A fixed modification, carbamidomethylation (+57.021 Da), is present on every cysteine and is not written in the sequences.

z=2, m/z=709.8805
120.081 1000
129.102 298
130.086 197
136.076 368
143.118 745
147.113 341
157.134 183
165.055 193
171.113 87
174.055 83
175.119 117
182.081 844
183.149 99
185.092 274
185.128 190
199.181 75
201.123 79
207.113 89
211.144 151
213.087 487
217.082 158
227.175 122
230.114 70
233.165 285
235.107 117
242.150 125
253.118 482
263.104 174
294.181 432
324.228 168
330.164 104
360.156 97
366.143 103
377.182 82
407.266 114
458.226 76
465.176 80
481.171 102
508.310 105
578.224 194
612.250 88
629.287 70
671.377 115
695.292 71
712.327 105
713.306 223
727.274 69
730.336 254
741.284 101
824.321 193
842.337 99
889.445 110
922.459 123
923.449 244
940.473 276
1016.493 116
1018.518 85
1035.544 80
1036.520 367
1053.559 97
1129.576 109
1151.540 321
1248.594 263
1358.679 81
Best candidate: TDLQGNTPLLLAY (99%)
Chemical formula: C64H103N15O21; Explained intensity: 30%; Bonds covered: 9 of 12; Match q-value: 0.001; Observed mass: 1417.746 Da; Specificity: one end was not made by the enzyme
Peak assignments: imm(Y) 136.076, y1 182.081, b2 217.082, y2-18 235.107, y2 253.118, internal PLL 324.228, b3 330.164, b4 458.226, b6 629.287, b7-18 712.327, b7-17 713.306, b7 730.336, b9-18 922.459, b9-17 923.449, b9 940.473, b10-18 1035.544, b10 1053.559

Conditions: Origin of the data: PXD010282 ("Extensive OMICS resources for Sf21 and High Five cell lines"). The study's record names Spodoptera frugiperda and Trichoplusia ni. Sample details: strain: Sf21; material: cells; extract: tryptic peptides, high pH reversed-phase prefractionated; method: MaxQuant Andromeda peak list, HCD FTMS. Proteins were subjected to digestion with trypsin. Processing: isotope clusters collapsed and converted to charge 1; other peaks left as measured.